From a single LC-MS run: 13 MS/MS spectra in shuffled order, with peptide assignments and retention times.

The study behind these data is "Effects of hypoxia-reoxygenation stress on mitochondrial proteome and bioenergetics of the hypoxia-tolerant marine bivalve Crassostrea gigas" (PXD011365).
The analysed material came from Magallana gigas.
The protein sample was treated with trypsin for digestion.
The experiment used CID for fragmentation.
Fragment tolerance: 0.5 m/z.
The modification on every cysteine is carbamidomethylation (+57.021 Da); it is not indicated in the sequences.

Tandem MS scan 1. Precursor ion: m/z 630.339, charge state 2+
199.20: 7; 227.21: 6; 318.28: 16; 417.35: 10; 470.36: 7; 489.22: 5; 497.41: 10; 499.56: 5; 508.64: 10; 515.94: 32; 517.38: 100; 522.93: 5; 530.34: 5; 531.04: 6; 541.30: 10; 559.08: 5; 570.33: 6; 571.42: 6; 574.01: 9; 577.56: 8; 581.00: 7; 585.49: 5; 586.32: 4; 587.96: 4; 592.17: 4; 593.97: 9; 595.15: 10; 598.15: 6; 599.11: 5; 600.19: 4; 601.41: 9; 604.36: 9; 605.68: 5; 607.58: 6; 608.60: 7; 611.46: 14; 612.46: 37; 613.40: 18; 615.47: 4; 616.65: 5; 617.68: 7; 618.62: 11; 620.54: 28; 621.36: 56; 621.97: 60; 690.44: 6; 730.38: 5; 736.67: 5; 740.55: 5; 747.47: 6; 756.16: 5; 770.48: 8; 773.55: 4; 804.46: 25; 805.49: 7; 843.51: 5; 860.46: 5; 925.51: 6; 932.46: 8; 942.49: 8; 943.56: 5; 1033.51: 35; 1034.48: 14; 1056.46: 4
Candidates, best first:
  LITQNCLVNGK - probable, 90%
Assignments: 199.20: a2, 227.21: b2, 318.28: y3, 417.35: y4, 517.38: y9²⁺, 530.34: y5, 570.33: b5, 574.01: y10²⁺, 621.36: precursor-H2O²⁺, 690.44: y6, 730.38: b6, 804.46: y7, 805.49: y7 13C, 843.51: b7, 925.51: b8-NH3, 932.46: y8, 942.49: b8, 943.56: b8 13C, 1033.51: y9, 1034.48: y9 13C, 1056.46: b9
Retention time: 49.8 min

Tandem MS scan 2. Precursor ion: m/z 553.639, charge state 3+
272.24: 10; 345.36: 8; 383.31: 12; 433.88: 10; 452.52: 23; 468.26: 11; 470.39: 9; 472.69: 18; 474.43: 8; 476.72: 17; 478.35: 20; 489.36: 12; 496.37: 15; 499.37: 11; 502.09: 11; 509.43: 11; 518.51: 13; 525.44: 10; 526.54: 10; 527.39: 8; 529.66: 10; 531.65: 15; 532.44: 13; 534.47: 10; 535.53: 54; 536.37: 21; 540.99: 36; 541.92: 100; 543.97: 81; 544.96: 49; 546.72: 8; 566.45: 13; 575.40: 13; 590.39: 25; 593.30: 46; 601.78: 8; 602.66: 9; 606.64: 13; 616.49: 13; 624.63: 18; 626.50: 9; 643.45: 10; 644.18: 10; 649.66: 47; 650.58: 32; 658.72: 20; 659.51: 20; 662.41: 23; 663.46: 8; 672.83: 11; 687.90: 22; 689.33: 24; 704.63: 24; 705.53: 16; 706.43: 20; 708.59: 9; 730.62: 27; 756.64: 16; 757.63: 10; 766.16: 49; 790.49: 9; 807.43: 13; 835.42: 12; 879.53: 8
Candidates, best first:
  KADLAAADLTVTDARK - secure, 99%
Assignments: 345.36: y6²⁺, 452.52: y8²⁺, 489.36: y4, 499.37: b5, 535.53: b11²⁺, 590.39: y5, 616.49: y12²⁺, 643.45: b13²⁺, 672.83: y13²⁺, 689.33: y6, 730.62: y14²⁺, 766.16: y15²⁺, 790.49: y7
Retention time: 49.4 min

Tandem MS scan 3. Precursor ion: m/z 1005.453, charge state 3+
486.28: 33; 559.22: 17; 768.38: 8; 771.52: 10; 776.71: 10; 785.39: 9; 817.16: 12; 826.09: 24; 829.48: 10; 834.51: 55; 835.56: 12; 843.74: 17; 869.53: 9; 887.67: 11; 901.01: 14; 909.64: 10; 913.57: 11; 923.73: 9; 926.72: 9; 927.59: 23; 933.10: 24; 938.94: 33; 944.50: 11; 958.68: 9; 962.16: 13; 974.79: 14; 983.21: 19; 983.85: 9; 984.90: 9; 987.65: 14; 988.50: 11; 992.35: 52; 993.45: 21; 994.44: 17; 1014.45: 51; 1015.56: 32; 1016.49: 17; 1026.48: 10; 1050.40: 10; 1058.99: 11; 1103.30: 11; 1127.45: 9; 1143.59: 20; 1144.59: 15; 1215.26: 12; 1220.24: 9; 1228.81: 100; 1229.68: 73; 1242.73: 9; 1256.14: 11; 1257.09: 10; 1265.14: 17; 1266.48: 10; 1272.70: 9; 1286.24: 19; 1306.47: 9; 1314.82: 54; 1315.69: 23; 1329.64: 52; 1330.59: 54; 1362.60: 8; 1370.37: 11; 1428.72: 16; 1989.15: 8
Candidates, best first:
  NSGQGDPNQQTDKDTVGEEPSNETPIEK - secure, 99%
Assignments: 486.28: y4, 559.22: b6, 834.51: b16-H2O²⁺, 927.59: b18-H2O²⁺, 944.50: y17²⁺, 992.35: b19-H2O²⁺ or b19-NH3²⁺, 1014.45: y9, 1015.56: y9 13C, 1026.48: b10, 1058.99: y19²⁺, 1127.45: b11, 1143.59: y10, 1144.59: y10 13C, 1228.81: y22²⁺, 1256.14: b24-H2O²⁺, 1265.14: b24²⁺, 1272.70: y11, 1286.24: y23²⁺, 1314.82: y24²⁺, 1329.64: y12, 1330.59: y12 13C, 1370.37: b26²⁺ or y25-NH3²⁺, 1428.72: y13
Retention time: 45.5 min

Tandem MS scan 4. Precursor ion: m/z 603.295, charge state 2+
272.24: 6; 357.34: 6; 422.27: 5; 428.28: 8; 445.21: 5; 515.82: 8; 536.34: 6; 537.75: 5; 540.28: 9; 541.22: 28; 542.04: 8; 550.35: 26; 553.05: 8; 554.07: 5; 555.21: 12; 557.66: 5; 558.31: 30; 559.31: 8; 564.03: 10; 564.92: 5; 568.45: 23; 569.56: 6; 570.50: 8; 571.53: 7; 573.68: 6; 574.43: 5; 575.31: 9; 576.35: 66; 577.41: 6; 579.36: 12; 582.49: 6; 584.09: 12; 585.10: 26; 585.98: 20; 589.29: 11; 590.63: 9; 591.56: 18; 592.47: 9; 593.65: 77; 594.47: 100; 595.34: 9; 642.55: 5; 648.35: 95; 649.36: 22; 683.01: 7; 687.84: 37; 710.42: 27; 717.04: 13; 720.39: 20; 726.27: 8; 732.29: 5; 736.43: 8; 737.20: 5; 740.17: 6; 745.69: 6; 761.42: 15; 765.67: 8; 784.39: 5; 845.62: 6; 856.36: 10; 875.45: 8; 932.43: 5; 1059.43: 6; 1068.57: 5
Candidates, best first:
  AGDSNLPEFQK - secure, 99%
Assignments: 422.27: y3, 428.28: b5-NH3, 445.21: b5, 540.28: b6-H2O, 541.22: b6-NH3, 542.04: b6-NH3 13C, 558.31: b6, 559.31: b6 13C, 594.47: precursor-H2O²⁺, 648.35: y5, 649.36: y5 13C, 761.42: y6, 784.39: b8, 875.45: y7
Retention time: 55.5 min

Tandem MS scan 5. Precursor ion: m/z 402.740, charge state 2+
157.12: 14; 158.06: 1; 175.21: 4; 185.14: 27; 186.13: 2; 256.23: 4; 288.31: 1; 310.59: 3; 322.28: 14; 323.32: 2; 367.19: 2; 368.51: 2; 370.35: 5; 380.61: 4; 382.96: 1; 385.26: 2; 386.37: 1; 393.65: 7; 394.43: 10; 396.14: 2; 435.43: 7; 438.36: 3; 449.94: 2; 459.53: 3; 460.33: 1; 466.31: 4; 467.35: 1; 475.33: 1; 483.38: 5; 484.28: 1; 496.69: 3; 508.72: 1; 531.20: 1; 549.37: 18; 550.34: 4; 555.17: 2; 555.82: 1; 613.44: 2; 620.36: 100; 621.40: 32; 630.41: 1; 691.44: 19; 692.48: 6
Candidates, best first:
  IAANIFR - secure, 99%
Assignments: 157.12: a2 or y1-H2O, 175.21: y1, 185.14: b2, 256.23: b3, 322.28: y2, 370.35: b4, 435.43: y3, 466.31: b5-NH3, 467.35: b5-NH3 13C, 483.38: b5, 484.28: b5 13C, 549.37: y4, 550.34: y4 13C, 613.44: b6-NH3, 620.36: y5, 621.40: y5 13C, 630.41: b6, 691.44: y6, 692.48: y6 13C
Retention time: 56.6 min

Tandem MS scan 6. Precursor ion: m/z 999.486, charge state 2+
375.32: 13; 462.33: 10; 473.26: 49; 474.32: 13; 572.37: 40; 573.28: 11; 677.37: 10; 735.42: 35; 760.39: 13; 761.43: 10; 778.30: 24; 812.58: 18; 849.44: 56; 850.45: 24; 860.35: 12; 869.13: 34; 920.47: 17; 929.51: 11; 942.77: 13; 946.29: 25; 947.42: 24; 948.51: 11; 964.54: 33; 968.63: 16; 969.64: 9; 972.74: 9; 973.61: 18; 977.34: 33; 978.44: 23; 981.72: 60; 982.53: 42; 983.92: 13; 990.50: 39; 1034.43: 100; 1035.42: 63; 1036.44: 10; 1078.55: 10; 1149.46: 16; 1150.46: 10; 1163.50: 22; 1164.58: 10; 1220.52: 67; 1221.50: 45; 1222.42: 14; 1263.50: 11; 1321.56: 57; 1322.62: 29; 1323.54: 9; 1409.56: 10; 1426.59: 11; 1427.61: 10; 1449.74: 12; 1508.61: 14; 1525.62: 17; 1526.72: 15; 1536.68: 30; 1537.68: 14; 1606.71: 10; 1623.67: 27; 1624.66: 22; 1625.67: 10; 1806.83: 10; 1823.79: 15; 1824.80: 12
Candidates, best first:
  NFLSSQTGEGGANYVNALR - secure, 99%
Assignments: 473.26: y4, 474.32: y4 13C, 572.37: y5, 573.28: y5 13C, 677.37: b6, 735.42: y6, 760.39: b7-H2O, 778.30: b7, 812.58: y16²⁺, 849.44: y7, 850.45: y7 13C, 869.13: y17²⁺, 920.47: y8, 946.29: b9-H2O, 964.54: b9, 977.34: y9, 978.44: y9 13C, 990.50: precursor-H2O²⁺, 1034.43: y10, 1035.42: y10 13C, 1078.55: b11, 1149.46: b12, 1150.46: b12 13C, 1163.50: y11, 1164.58: y11 13C, 1220.52: y12, 1221.50: y12 13C, 1263.50: b13, 1321.56: y13, 1322.62: y13 13C, 1409.56: b14-NH3, 1426.59: b14, 1427.61: b14 13C, 1449.74: y14, 1508.61: b15-NH3, 1525.62: b15, 1526.72: b15 13C, 1536.68: y15, 1537.68: y15 13C, 1606.71: y16-NH3, 1623.67: y16, 1624.66: y16 13C, 1806.83: b18-NH3, 1823.79: b18, 1824.80: b18 13C
Retention time: 96.1 min

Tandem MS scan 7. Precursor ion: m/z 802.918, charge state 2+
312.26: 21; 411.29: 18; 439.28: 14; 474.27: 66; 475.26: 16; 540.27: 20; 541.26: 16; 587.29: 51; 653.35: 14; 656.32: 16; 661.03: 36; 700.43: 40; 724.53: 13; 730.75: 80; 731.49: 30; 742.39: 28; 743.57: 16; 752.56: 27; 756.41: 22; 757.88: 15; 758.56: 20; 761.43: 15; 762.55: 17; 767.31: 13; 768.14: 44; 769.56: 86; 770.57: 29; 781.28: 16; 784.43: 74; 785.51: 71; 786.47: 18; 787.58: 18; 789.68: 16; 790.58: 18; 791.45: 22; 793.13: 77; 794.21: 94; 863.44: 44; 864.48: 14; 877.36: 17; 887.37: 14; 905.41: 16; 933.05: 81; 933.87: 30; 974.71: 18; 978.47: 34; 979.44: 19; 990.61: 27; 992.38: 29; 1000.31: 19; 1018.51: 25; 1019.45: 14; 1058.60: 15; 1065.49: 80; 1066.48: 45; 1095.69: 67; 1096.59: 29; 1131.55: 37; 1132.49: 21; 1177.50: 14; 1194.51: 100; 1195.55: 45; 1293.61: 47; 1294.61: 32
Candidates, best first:
  TPIVESDYLINANR - secure, 99%
Assignments: 312.26: b3, 411.29: b4, 474.27: y4, 475.26: y4 13C, 540.27: b5, 587.29: y5, 700.43: y6, 742.39: b7, 743.57: b7 13C, 752.56: y13²⁺, 794.21: precursor-H2O²⁺, 863.44: y7, 864.48: y7 13C, 877.36: a8, 887.37: b8-H2O, 905.41: b8, 978.47: y8, 979.44: y8 13C, 1018.51: b9, 1019.45: b9 13C, 1065.49: y9, 1066.48: y9 13C, 1131.55: b10, 1132.49: b10 13C, 1177.50: y10-NH3, 1194.51: y10, 1195.55: y10 13C, 1293.61: y11, 1294.61: y11 13C
Retention time: 89.6 min

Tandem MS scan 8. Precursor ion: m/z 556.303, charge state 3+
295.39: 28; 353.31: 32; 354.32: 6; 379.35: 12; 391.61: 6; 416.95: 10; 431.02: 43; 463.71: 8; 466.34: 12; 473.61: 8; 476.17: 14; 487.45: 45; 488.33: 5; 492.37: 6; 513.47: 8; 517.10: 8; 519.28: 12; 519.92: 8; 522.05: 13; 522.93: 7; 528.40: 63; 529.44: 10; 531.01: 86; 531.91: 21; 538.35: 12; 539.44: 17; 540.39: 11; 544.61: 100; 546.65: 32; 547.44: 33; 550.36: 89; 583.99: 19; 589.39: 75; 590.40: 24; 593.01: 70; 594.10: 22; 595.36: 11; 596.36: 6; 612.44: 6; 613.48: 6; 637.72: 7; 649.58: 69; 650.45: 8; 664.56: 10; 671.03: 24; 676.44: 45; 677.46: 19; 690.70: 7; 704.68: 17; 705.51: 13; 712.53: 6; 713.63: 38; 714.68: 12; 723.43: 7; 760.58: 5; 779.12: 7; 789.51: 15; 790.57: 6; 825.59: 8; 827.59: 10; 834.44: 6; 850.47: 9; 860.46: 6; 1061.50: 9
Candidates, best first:
  QLQLEEHLSPIGFR - secure, 99%
Assignments: 295.39: y5²⁺, 379.35: y3, 463.71: y8²⁺, 466.34: b4-NH3, 476.17: y12³⁺, 487.45: b8-H2O²⁺, 492.37: y4, 528.40: y9²⁺, 531.01: b9-H2O²⁺, 550.36: precursor-H2O³⁺, 583.99: y10-H2O²⁺, 589.39: y5, 590.40: y5 13C, 593.01: y10²⁺, 595.36: b5-NH3, 596.36: b5-NH3 13C, 612.44: b5, 649.58: y11²⁺, 664.56: b12-H2O²⁺, 676.44: y6, 677.46: y6 13C, 713.63: y12²⁺, 723.43: b6-H2O, 789.51: y7, 790.57: y7 13C, 860.46: b7-H2O
Retention time: 95.9 min

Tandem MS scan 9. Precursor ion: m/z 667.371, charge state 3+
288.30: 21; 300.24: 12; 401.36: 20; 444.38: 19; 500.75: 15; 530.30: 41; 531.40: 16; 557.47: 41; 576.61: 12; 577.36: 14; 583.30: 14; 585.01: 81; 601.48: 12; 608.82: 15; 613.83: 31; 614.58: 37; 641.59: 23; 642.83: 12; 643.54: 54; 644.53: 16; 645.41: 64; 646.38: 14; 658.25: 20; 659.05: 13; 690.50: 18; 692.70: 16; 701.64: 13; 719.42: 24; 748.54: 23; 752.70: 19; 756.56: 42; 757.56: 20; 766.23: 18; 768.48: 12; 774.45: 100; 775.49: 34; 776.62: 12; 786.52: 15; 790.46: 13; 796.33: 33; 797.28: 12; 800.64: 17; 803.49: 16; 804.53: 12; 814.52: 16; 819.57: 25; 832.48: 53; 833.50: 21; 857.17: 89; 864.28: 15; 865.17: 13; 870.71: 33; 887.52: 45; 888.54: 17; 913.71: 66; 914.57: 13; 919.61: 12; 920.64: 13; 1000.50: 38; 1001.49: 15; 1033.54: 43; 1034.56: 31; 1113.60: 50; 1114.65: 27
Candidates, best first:
  LFIDTELPALIEDEIIR - secure, 99%
Assignments: 288.30: y2, 401.36: y3, 444.38: y7²⁺, 500.75: y8²⁺ or b9²⁺, 530.30: y4, 531.40: y4 13C, 557.47: b10²⁺, 585.01: y10²⁺, 613.83: b11²⁺, 641.59: y11²⁺, 645.41: y5, 646.38: y5 13C, 719.42: b6, 756.56: y13²⁺, 774.45: y6, 775.49: y6 13C, 800.64: b14²⁺, 832.48: b7, 833.50: b7 13C, 857.17: b15²⁺, 870.71: y15²⁺, 887.52: y7, 888.54: y7 13C, 913.71: b16²⁺, 1000.50: y8 or b9, 1113.60: b10, 1114.65: b10 13C
Retention time: 157.5 min

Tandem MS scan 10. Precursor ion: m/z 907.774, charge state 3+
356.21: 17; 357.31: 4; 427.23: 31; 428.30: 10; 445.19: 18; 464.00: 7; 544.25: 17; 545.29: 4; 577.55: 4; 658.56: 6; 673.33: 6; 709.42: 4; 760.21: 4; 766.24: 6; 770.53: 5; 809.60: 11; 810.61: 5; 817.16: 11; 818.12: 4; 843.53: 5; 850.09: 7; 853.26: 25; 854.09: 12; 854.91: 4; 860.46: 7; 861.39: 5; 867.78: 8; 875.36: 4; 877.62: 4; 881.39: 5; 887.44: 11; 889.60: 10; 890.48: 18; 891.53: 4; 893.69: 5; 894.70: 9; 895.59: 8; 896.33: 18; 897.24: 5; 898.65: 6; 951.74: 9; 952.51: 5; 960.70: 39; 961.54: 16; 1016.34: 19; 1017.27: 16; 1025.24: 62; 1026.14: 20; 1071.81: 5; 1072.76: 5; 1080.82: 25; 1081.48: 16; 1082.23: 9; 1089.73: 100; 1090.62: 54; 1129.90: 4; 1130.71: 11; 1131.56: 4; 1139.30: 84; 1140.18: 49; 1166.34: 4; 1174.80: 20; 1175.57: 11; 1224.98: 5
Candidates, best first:
  (+42.01)-TETAVEENTSSNTYIIRPNFQHK - secure, 99%
Assignments: 356.21: b3-H2O, 357.31: b3-H2O 13C, 427.23: b4-H2O, 428.30: b4-H2O 13C, 445.19: b4, 544.25: b5, 545.29: b5 13C, 658.56: y10²⁺, 770.53: y6, 809.60: y13²⁺, 817.16: y21³⁺, 889.60: b16-H2O²⁺, 894.70: y15-H2O²⁺, 960.70: y16²⁺, 1025.24: y17²⁺ or b18²⁺, 1089.73: y18²⁺, 1139.30: y19²⁺, 1174.80: y20²⁺
Retention time: 84.0 min

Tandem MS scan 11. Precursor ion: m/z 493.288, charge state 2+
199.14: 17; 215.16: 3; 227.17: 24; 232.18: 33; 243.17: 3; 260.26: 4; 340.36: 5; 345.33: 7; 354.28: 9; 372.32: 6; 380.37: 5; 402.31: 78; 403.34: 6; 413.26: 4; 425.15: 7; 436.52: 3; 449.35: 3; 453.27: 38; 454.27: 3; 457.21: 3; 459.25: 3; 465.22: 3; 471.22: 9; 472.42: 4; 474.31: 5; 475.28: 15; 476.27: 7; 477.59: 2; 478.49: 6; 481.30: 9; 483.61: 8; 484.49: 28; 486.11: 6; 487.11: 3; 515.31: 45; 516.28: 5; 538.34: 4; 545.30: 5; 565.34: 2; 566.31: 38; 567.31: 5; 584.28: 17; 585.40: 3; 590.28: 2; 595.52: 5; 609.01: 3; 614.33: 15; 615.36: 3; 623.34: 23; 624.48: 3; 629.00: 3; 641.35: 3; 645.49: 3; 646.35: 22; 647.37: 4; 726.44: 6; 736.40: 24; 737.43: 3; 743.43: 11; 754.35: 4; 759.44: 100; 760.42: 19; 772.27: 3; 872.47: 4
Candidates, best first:
  ELEVLGLGR - secure, 99%
Assignments: 232.18: y2, 243.17: b2, 345.33: y3, 354.28: b3-H2O, 402.31: y4, 403.34: y4 13C, 453.27: b4-H2O, 454.27: b4-H2O 13C, 471.22: b4, 484.49: precursor-H2O²⁺, 515.31: y5, 516.28: y5 13C, 566.31: b5-H2O, 567.31: b5-H2O 13C, 584.28: b5, 585.40: b5 13C, 614.33: y6, 615.36: y6 13C, 623.34: b6-H2O, 624.48: b6-H2O 13C, 641.35: b6, 736.40: b7-H2O, 737.43: b7-H2O 13C, 743.43: y7, 754.35: b7
Retention time: 95.6 min

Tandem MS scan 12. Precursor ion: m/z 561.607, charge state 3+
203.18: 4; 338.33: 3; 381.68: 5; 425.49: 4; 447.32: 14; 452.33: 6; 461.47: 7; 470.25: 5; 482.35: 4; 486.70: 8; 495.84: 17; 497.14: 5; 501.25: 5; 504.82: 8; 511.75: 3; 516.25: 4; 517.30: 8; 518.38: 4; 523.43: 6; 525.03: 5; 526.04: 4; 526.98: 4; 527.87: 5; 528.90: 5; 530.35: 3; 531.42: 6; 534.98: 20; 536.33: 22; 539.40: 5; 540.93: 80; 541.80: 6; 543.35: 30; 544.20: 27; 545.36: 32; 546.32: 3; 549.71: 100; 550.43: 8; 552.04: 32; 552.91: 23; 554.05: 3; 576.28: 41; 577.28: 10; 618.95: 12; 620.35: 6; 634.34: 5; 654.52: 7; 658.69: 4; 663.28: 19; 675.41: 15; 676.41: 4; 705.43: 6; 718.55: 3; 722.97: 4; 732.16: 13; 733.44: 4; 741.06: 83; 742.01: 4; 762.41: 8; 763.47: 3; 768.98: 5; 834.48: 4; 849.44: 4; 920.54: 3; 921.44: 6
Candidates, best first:
  TTADKSETSSVEAQTK - secure, 99%
Assignments: 203.18: b2, 447.32: y4, 495.84: b10-H2O²⁺, 504.82: b10²⁺, 517.30: b5, 545.36: b11-H2O²⁺, 576.28: y5, 577.28: y5 13C, 618.95: b12²⁺, 654.52: b13²⁺, 675.41: y6, 676.41: y6 13C, 718.55: b14²⁺, 733.44: b7, 741.06: y14²⁺, 762.41: y7, 763.47: y7 13C, 768.98: b15²⁺, 834.48: b8, 849.44: y8, 921.44: b9
Retention time: 16.1 min

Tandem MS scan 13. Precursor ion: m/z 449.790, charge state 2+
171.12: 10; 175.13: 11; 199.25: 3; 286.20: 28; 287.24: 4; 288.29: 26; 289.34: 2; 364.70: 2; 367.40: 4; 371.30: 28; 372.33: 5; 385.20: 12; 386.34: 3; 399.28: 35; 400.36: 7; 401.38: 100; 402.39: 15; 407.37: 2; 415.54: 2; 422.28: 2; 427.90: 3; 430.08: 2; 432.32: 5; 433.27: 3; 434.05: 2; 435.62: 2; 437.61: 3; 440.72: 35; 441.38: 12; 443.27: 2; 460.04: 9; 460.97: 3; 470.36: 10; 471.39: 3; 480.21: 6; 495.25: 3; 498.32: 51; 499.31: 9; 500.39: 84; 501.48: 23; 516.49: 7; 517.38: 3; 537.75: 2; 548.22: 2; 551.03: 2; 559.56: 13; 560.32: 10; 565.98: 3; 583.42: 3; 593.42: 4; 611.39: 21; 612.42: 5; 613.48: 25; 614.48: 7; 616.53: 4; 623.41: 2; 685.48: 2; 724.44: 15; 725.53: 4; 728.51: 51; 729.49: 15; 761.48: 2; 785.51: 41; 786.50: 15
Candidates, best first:
  IGDLVLIR - secure, 99%
Assignments: 171.12: b2, 175.13: y1, 286.20: b3, 288.29: y2, 371.30: a4, 399.28: b4, 400.36: b4 13C, 401.38: y3, 402.39: y3 13C, 440.72: precursor-H2O²⁺, 470.36: a5, 498.32: b5, 499.31: b5 13C, 500.39: y4, 501.48: y4 13C, 583.42: a6, 593.42: b6-H2O, 611.39: b6, 612.42: b6 13C, 613.48: y5, 614.48: y5 13C, 724.44: b7, 725.53: b7 13C, 728.51: y6, 729.49: y6 13C, 785.51: y7, 786.50: y7 13C
Retention time: 88.0 min